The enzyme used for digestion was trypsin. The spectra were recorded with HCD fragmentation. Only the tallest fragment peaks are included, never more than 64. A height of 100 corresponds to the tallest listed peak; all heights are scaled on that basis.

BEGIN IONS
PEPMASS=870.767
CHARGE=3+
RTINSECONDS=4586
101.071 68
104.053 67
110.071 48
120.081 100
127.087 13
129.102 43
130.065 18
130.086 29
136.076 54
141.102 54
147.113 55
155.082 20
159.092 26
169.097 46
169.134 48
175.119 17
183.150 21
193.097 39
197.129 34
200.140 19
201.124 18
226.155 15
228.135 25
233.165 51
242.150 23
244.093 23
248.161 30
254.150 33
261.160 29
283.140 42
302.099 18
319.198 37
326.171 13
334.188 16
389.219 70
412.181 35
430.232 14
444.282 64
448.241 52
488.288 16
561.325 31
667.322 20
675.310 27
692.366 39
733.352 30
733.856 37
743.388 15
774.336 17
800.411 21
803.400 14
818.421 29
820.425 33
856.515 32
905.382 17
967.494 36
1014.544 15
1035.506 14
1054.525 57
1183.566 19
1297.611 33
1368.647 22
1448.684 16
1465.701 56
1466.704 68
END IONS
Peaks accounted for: {"y1 +K": 147.113, "y2 +T": 248.161, "y3 +A": 319.198, "y4 +E": 448.241, "y5 +I": 561.325, "y6 +M": 692.366, "y7 +Q": 820.425, "y8 +F": 967.494, "y9 +S": 1054.525, "y10 +E": 1183.566, "y11 +N": 1297.611, "y12 +A": 1368.647, "y13 +P": 1465.701, "y13²⁺": 733.352, "b2 +FL": 261.160, "b3 +Q": 389.219, "b4 +V": 488.288, "b7 +SWG": 818.421, "b9 +PV": 1014.544, "y1-H2O": 129.102, "y1-NH3": 130.086, "y4-H2O": 430.232, "y7-NH3": 803.400, "y13-NH3": 1448.684, "b6-H2O": 743.388, "b7-H2O": 800.411, "a2": 233.165, "internal-GP-CO": 127.087, "internal-PA-CO": 141.102, "internal-GP": 155.082, "internal-PA": 169.097, "internal-PV-CO": 169.134, "internal-PV": 197.129, "internal-QV-CO": 200.140, "internal-QV": 228.135, "internal-LQ": 242.150, "internal-NE": 244.093, "internal-GPV": 254.150, "internal-PAN": 283.140, "internal-PANE": 412.181, "imm. Q": 101.071, "imm. M": 104.053, "imm. F": 120.081, "imm. W": 159.092, "y13²⁺ 13C": 733.856, "y13 13C": 1466.704}
Peptide: FLQVSWGPVMPANESFQMIEATK
Estimated probability: 0.99
Close rivals: -
Molecular formula: C119H180N28O34S2; Monoisotopic mass: 2609.2658 Da; Intensity explained: 78%; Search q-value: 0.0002; Order not shown by the fragments: F1-L2, S5-G7, P8-V9